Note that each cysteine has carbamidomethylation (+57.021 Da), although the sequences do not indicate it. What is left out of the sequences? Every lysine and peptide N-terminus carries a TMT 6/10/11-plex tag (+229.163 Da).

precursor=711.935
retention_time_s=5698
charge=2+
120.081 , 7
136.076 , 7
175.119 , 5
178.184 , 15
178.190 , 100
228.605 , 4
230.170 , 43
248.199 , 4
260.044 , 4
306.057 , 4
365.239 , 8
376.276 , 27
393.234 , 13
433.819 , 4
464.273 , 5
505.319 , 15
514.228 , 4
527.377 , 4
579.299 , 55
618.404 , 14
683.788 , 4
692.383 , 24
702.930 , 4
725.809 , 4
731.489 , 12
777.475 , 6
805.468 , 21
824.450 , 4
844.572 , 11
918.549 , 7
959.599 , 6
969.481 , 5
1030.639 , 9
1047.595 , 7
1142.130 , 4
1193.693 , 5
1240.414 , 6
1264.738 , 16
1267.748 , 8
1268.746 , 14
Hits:
1) YADLLLEK (almost certain)
Modified residues: only the fixed ones
Formula: C61[13C]8H113N11[15N]2O18
Theoretical neutral mass: 1421.8536 Da
Explained intensity: 57%
Bond coverage: 7 of 7
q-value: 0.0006
Species: Homo sapiens
Measured neutral mass: 1421.855 Da
Fragment assignments: 376.276 y1, 505.319 y2, 618.404 y3, 731.489 y4, 844.572 y5, 959.599 y6, 1030.639 y7, 393.234 b1, 464.273 b2, 579.299 b3, 692.383 b4, 805.468 b5, 918.549 b6, 1047.595 b7, 365.239 a1, 777.475 a5, 702.930 precursor-18^2+, 136.076 Imm-Y, 230.170 whole tag

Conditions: The sample was obtained from Homo sapiens. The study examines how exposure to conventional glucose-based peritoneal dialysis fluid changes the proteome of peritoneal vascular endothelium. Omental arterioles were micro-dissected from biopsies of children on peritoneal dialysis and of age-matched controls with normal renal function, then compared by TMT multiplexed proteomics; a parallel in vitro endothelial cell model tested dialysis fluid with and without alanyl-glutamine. Proteins were digested with trypsin. MS instrument: Q Exactive | fragmentation: HCD.